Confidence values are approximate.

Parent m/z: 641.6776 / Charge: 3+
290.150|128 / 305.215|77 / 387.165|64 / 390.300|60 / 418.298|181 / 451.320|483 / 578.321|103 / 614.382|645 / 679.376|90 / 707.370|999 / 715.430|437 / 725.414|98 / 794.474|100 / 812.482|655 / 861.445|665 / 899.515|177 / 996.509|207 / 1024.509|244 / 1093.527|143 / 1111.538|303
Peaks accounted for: y1 +K[TMTpro] (451.32) | y2 +Y (614.38) | y3 +T (715.43) | y4 +P (812.48) | y5 +S (899.52) | b1 +[TMTpro]-I (418.30) | b3 +C[Carbamidomethyl]E (707.37) | b5 +PG (861.45) | b6 +Y (1024.51) | b7 +S (1111.54) | y4-H2O (794.47) | b7-H2O (1093.53) | a1 (390.30) | a3 (679.38) | a6 (996.51) | intact tag (305.22)
Call: [TMTpro]-IC[Carbamidomethyl]EPGYSPTYK[TMTpro], probability 99%
Mods: a TMTpro tag on the N-terminus, carbamidomethylation on C2 and a TMTpro tag on K11
Intensity explained: 93%
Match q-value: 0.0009
Taxon: Homo sapiens

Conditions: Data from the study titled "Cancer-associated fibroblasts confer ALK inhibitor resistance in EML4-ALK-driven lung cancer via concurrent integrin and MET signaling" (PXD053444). Organism of origin: Homo sapiens. Protein cleavage by trypsin. Measurements were performed with Q Exactive as the instrument.